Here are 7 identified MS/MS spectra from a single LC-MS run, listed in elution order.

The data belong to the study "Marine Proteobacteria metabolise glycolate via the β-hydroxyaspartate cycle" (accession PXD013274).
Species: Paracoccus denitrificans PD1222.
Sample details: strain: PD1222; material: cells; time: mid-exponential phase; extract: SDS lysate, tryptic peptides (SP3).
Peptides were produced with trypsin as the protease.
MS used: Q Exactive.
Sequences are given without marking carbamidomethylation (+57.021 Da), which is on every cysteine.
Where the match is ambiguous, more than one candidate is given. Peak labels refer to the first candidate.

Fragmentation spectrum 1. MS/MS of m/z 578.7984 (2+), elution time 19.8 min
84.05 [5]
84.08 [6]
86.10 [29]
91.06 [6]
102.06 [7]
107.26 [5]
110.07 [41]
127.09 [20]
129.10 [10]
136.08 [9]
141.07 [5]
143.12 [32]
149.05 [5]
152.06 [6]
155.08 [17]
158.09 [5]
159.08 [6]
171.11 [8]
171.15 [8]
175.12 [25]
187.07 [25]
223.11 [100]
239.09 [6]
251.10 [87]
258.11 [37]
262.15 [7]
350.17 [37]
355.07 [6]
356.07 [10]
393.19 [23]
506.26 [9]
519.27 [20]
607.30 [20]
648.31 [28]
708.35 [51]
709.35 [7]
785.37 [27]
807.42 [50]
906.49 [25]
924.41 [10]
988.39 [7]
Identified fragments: 506.26 [y6] | 607.30 [y7] | 807.42 [y9] | 906.49 [y10] | 251.10 [b2] | 350.17 [b3] | 708.35 [b7] | 129.10 [y1-H2O] | 223.11 [a2] | 141.07 [internal TG-H2O] | 159.08 [internal TG] | 84.08 [Imm-K-NH3] | 136.08 [Imm-Y]
Possible identities:
#1 SYVVTTGTGSGK, probability 0.90
From protein: DEAD/DEAH box helicase domain protein (Pden_1527, A1B283)
Taxon: Paracoccus denitrificans
Likely interfering peptide: GEALHEACLR [z=2] - 175.12 [y1] | 187.07 [b2] | 258.11 [b3] | 519.27 [y4] | 648.31 [y5] | 785.37 [y6]

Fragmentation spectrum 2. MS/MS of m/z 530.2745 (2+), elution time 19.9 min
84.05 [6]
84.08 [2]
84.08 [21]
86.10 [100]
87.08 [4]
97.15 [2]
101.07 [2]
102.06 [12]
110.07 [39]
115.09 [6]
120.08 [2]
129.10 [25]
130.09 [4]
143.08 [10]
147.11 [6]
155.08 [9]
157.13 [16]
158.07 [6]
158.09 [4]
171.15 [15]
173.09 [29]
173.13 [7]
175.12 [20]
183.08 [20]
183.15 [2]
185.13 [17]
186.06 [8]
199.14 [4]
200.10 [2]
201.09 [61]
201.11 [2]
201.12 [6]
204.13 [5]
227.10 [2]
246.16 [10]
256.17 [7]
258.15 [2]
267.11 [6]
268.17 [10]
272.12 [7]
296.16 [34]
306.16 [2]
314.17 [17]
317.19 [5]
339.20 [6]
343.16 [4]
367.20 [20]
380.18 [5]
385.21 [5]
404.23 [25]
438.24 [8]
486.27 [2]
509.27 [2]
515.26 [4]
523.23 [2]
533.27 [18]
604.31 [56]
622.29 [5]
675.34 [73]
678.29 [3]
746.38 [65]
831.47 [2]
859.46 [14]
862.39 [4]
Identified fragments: 175.12 [y1] | 246.16 [y2] | 317.19 [y3] | 404.23 [y4] | 533.27 [y5] | 604.31 [y6] | 675.34 [y7] | 746.38 [y8] | 859.46 [y9] | 201.09 [b2] | 314.17 [b3] | 385.21 [b4] | 158.09 [y1-NH3] | 515.26 [y5-H2O] | 183.08 [b2-H2O] | 296.16 [b3-H2O] | 367.20 [b4-H2O] | 438.24 [b5-H2O] | 509.27 [b6-H2O] | 102.06 [a1] | 173.09 [a2] | 115.09 [internal AA-CO] | 143.08 [internal AA] | 157.13 [internal AL-CO] | 185.13 [internal AL] | 256.17 [internal ALA] | 272.12 [internal AAE] | 343.16 [internal AAAE] | 84.05 [Imm-E-H2O] | 86.10 [Imm-L/I]
Possible identities:
#1 EALAAAESAAR, probability 0.99
From protein: Histone family protein nucleoid-structuring protein H-NS (Pden_2782, A1B5S2)
Taxon: Paracoccus denitrificans

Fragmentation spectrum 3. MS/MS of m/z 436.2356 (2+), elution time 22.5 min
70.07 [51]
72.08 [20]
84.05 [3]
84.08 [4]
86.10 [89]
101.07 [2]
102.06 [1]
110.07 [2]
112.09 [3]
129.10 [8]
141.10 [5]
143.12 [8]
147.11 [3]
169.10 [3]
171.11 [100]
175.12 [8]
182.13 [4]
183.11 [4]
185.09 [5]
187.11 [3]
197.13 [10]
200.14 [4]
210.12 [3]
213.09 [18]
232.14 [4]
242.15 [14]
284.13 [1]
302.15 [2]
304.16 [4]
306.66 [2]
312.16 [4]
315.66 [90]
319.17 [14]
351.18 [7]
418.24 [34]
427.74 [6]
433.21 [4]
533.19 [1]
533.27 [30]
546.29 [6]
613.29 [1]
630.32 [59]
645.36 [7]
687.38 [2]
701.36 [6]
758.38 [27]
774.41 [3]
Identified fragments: 175.12 [y1] | 232.14 [y2] | 319.17 [y3] | 418.24 [y4] | 533.27 [y5] | 630.32 [y6] | 315.66 [y6++] | 701.36 [y7] | 351.18 [y7++] | 758.38 [y8] | 171.11 [b2] | 242.15 [b3] | 302.15 [y3-NH3] | 613.29 [y6-NH3] | 306.66 [y6-H2O++] | 143.12 [a2] | 141.10 [internal AP-CO] | 169.10 [internal AP] | 185.09 [internal PD-CO] | 187.11 [internal VS] | 213.09 [internal PD] | 284.13 [internal APD] | 312.16 [internal PDV] | 70.07 [Imm-P] | 72.08 [Imm-V] | 86.10 [Imm-L/I] | 112.09 [Imm-R-NH3]
Possible identities:
#1 LGAPDVSGR, probability 0.99
From protein: Glutamate synthase (NADPH) small subunit (Pden_0490, A1AZA8)
Taxon: Paracoccus denitrificans

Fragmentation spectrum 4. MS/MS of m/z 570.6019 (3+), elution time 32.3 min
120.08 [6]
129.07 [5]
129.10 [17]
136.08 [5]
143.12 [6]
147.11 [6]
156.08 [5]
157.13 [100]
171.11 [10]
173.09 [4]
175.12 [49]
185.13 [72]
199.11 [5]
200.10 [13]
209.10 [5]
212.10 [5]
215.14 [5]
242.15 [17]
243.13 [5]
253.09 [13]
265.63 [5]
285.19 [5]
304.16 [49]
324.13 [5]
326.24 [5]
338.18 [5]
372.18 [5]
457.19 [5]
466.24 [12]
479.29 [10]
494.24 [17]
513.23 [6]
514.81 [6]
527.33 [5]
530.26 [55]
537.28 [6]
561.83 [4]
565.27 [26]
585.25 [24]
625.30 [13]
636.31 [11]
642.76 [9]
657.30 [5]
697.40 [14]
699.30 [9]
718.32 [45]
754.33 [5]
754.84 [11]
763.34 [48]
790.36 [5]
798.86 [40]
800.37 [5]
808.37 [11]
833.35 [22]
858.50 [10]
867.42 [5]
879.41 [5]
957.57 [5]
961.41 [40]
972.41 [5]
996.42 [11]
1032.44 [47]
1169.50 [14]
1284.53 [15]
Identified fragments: 175.12 [y1] | 304.16 [y2] | 530.26 [y4] | 265.63 [y4++] | 718.32 [y6] | 833.35 [y7] | 961.41 [y8] | 1032.44 [y9] | 1169.50 [y10] | 585.25 [y10++] | 1284.53 [y11] | 642.76 [y11++] | 699.30 [y12++] | 763.34 [y14++] | 798.86 [y15++] | 185.13 [b2] | 242.15 [b3] | 513.23 [y4-NH3] | 754.33 [y14-H2O++] | 157.13 [a2] | 129.07 [internal AG] | 200.10 [internal AQ] | 209.10 [internal HA] | 253.09 [internal DH] | 324.13 [internal DHA]
Possible identities:
#1 IAGALDHAQDGMPEER, probability 0.99
From protein: Coenzyme A biosynthesis bifunctional protein CoaBC (coaBC, A1B934)
Taxon: Paracoccus denitrificans

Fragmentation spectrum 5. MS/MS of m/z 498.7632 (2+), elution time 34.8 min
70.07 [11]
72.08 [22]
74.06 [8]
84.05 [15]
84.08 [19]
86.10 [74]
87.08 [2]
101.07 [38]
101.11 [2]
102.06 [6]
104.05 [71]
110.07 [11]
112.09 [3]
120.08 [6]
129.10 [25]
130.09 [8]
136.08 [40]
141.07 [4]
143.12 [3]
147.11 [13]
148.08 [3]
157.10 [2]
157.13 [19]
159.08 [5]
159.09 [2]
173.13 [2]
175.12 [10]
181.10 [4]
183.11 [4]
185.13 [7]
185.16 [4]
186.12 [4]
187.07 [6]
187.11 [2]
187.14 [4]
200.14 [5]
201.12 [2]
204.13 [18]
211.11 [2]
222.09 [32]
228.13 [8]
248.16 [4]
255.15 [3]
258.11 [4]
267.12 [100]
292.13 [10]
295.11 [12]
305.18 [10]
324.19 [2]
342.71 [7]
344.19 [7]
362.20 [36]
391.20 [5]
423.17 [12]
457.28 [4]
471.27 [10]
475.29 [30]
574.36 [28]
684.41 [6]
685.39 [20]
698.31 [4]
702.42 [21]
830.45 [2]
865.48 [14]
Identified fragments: 147.11 [y1] | 204.13 [y2] | 305.18 [y3] | 362.20 [y4] | 475.29 [y5] | 574.36 [y6] | 702.42 [y7] | 865.48 [y8] | 295.11 [b2] | 423.17 [b3] | 129.10 [y1-H2O] | 130.09 [y1-NH3] | 186.12 [y2-H2O] | 187.11 [y2-NH3] | 344.19 [y4-H2O] | 457.28 [y5-H2O] | 684.41 [y7-H2O] | 685.39 [y7-NH3] | 342.71 [y7-H2O++] | 267.12 [a2] | 141.07 [internal GT-H2O] | 159.08 [internal GT] | 200.14 [internal QV-CO] | 228.13 [internal QV] | 292.13 [internal YQ] | 391.20 [internal YQV] | 72.08 [Imm-V] | 74.06 [Imm-T] | 84.05 [Imm-Q-NH3] | 84.08 [Imm-K-NH3] | 86.10 [Imm-L/I] | 101.07 [Imm-Q] | 101.11 [Imm-K] | 104.05 [Imm-M] | 136.08 [Imm-Y]
Possible identities:
#1 MYQVIGTGK, probability 0.99
From protein: Glutathione S-transferase, N-terminal domain (Pden_2769, A1B5Q9)
Taxon: Paracoccus denitrificans

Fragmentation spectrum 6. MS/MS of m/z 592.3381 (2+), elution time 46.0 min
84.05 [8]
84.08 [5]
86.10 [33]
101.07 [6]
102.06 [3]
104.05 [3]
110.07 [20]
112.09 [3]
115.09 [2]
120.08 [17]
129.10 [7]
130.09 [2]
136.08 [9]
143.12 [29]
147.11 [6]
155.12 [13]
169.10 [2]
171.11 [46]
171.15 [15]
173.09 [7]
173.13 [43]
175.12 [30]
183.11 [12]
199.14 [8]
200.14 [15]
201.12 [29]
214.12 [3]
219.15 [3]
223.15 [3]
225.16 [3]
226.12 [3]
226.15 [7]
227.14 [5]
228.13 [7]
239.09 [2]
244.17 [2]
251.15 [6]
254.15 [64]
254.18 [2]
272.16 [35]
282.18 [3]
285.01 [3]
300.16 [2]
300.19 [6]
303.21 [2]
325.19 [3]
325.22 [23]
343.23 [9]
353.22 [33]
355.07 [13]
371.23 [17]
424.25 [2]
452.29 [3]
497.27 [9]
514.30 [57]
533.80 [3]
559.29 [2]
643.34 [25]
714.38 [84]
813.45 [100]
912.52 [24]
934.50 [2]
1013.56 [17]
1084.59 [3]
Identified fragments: 175.12 [y1] | 514.30 [y4] | 643.34 [y5] | 714.38 [y6] | 813.45 [y7] | 912.52 [y8] | 1013.56 [y9] | 1084.59 [y10] | 171.11 [b2] | 272.16 [b3] | 371.23 [b4] | 497.27 [y4-NH3] | 533.80 [y10-H2O++] | 254.15 [b3-H2O] | 353.22 [b4-H2O] | 452.29 [b5-H2O] | 143.12 [a2] | 244.17 [a3] | 343.23 [a4] | 171.15 [internal VV-CO] | 173.09 [internal AT] | 173.13 [internal TV-CO] | 183.11 [internal TV-H2O] | 199.14 [internal VV] | 201.12 [internal TV] | 282.18 [internal TVV-H2O] | 300.16 [internal VAE] | 300.19 [internal TVV] | 84.05 [Imm-E-H2O] | 86.10 [Imm-L/I] | 102.06 [Imm-E] | 112.09 [Imm-R-NH3]
Possible identities:
#1 VATVVAEPLER, probability 0.99
From protein: DNA-directed RNA polymerase subunit alpha (rpoA, A1B052)
Taxon: Paracoccus denitrificans

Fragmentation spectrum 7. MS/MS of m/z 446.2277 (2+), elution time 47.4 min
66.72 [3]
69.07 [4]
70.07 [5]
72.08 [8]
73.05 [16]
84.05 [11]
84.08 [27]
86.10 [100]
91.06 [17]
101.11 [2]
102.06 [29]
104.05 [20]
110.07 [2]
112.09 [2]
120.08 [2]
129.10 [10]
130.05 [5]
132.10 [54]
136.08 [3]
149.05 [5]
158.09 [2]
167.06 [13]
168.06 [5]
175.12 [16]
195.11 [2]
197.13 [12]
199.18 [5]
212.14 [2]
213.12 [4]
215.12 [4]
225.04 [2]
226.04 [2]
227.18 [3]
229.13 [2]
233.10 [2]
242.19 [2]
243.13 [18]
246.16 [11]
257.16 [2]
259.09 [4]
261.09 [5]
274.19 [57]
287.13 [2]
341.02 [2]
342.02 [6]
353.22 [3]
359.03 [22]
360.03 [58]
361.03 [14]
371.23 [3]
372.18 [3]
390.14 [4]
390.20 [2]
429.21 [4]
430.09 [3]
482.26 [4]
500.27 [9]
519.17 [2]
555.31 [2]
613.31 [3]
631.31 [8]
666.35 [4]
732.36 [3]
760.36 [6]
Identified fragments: 132.10 [y1] | 242.19 [b2] | 371.23 [b3] | 500.27 [b4] | 631.31 [b5] | 760.36 [b6] | 243.13 [y2-H2O] | 353.22 [b3-H2O] | 482.26 [b4-H2O] | 613.31 [b5-H2O] | 101.11 [a1] | 732.36 [a6] | 372.18 [internal LEE] | 390.14 [internal EEM] | 519.17 [internal EEME] | 84.05 [Imm-E-H2O] | 84.08 [Imm-K-NH3] | 86.10 [Imm-L/I] | 102.06 [Imm-E] | 104.05 [Imm-M]
Possible identities:
#1 KLEEMEI, probability 0.98
From protein: Histone family protein nucleoid-structuring protein H-NS (Pden_2782, A1B5S2)
Taxon: Paracoccus denitrificans